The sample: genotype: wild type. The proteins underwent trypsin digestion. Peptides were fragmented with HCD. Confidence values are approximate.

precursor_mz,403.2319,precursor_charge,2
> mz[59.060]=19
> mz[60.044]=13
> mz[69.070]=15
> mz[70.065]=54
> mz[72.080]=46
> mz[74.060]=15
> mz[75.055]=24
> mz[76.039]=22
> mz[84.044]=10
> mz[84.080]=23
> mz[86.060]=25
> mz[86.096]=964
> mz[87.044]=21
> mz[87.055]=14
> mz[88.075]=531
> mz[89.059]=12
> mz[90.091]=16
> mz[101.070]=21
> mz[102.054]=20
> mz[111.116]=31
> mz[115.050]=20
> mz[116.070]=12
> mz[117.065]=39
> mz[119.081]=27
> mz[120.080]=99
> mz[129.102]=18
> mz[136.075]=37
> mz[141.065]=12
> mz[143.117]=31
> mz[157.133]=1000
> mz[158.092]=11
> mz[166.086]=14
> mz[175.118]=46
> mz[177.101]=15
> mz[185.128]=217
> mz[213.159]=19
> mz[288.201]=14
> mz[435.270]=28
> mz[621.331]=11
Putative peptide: ALADFIR
Assignment confidence: probable, 85%
Other candidates: -
Formula: C37H60N10O10
Theoretical neutral mass: 804.4494 Da
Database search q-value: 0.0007
Observed mass: 804.449 Da
Stretches of unproven order: A1-L2, A3-D4
Interpreted peaks:
> mz[59.060]=19 (n/a)
> mz[60.044]=13 (n/a)
> mz[69.070]=15 (n/a)
> mz[70.065]=54 (n/a)
> mz[72.080]=46 (n/a)
> mz[74.060]=15 (n/a)
> mz[75.055]=24 (n/a)
> mz[76.039]=22 (n/a)
> mz[84.044]=10 (n/a)
> mz[84.080]=23 (n/a)
> mz[86.060]=25 (n/a)
> mz[86.096]=964 (imm(L/I))
> mz[87.044]=21 (n/a)
> mz[87.055]=14 (n/a)
> mz[88.075]=531 (n/a)
> mz[89.059]=12 (n/a)
> mz[90.091]=16 (n/a)
> mz[101.070]=21 (n/a)
> mz[102.054]=20 (n/a)
> mz[111.116]=31 (n/a)
> mz[115.050]=20 (n/a)
> mz[116.070]=12 (n/a)
> mz[117.065]=39 (n/a)
> mz[119.081]=27 (n/a)
> mz[120.080]=99 (imm(F))
> mz[129.102]=18 (n/a)
> mz[136.075]=37 (n/a)
> mz[141.065]=12 (n/a)
> mz[143.117]=31 (n/a)
> mz[157.133]=1000 (a2)
> mz[158.092]=11 (y1-NH3)
> mz[166.086]=14 (n/a)
> mz[175.118]=46 (y1)
> mz[177.101]=15 (n/a)
> mz[185.128]=217 (b2)
> mz[213.159]=19 (n/a)
> mz[288.201]=14 (y2)
> mz[435.270]=28 (y3)
> mz[621.331]=11 (y5)